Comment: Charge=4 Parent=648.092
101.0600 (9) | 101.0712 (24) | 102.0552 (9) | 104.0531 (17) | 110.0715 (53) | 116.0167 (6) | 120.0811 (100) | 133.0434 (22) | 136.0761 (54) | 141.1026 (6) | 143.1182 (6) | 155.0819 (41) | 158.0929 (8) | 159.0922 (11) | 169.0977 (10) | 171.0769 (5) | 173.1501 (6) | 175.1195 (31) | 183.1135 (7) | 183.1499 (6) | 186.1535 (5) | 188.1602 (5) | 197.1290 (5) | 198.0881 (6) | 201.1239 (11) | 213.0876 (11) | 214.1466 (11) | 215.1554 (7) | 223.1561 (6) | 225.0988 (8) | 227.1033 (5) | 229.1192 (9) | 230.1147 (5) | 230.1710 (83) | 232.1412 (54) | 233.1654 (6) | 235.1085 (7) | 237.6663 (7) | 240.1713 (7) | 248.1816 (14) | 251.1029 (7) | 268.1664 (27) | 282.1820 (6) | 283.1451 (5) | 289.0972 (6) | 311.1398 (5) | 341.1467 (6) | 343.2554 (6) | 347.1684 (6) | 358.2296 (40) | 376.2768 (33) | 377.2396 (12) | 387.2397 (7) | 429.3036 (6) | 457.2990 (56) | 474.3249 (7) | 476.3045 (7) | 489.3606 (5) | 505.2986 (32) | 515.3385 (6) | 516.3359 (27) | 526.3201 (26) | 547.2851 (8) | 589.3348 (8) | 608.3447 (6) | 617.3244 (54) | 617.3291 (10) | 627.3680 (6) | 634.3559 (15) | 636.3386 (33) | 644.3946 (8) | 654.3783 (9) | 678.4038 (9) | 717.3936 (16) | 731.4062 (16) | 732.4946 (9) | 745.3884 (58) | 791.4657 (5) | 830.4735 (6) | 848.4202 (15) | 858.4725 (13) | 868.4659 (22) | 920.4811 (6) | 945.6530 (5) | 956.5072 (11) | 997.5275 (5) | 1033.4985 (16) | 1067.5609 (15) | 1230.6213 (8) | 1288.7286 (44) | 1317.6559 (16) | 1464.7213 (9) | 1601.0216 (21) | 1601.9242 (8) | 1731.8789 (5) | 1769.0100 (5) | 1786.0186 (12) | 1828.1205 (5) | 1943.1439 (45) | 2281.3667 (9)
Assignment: [TMT6plex]-QVC[Carbamidomethyl]QLPGLFSYAQHIASIDGR (firm)
Molecular formula: C112[13C]4H182N31[15N]O33S
Intensity explained: 48%
Cleavages seen: 15 of 20
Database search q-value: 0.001
From protein: Mitochondrial carrier homolog 2 (MTCH2, Q9Y6C9)
Observed mass: 2588.339 Da
Order not shown by the fragments: P6-L8, A12-Q13, I15-A16, S17-I18
Fragment ions: 101.0712 immonium Q | 110.0715 immonium H | 120.0811 immonium F | 133.0434 immonium C(cam) | 136.0761 immonium Y | 158.0929 y1-NH3 | 175.1195 y1 | 230.1710 cleaved tag | 232.1412 y2 | 268.1664 int. LPG | 347.1684 y3 | 358.2296 b1 | 429.3036 a2 | 457.2990 b2 | 547.2851 y5 | 589.3348 a3 | 617.3291 b3 | 717.3936 a4 | 731.4062 y7 | 745.3884 b4 | 830.4735 a5 | 858.4725 b5 | 868.4659 y8 | 1067.5609 y10 | 1230.6213 y11 | 1317.6559 y12 | 1464.7213 y13 | 1731.8789 y16

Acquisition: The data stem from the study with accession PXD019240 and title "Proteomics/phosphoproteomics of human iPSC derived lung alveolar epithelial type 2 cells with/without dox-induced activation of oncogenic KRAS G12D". The specimen is from Homo sapiens. Digestion: trypsin. The data come from Q Exactive HF-X. Charge deconvolution was applied to those fragments whose charge was readable.